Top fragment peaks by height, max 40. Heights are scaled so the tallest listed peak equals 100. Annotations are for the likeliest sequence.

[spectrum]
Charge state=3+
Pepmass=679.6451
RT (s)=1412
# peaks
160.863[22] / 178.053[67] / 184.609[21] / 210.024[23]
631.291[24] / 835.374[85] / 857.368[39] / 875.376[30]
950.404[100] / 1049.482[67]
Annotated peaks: 631.291 [y5] | 835.374 [y7] | 857.368 [b9-H2O] | 875.376 [b9] | 950.404 [y8] | 1049.482 [y9]
Candidates, best first: {"QTVTGGDSEIVDGFN(-nh3)VC(cam)QK": "30%", "QTVTGGDSEIVDGFNVC(cam)Q(-nh3)K": "10%"}
Neutral mass: 2035.913 Da

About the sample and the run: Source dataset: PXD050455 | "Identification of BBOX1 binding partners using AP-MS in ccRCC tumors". The sample analysed here came from Homo sapiens. Experimental condition: material: cell-derived xenograft tumor; extract: HA-agarose immunoprecipitate, tryptic digest. Cleavage enzyme: trypsin. Mass spectrometer Q Exactive HF, fragmentation HCD.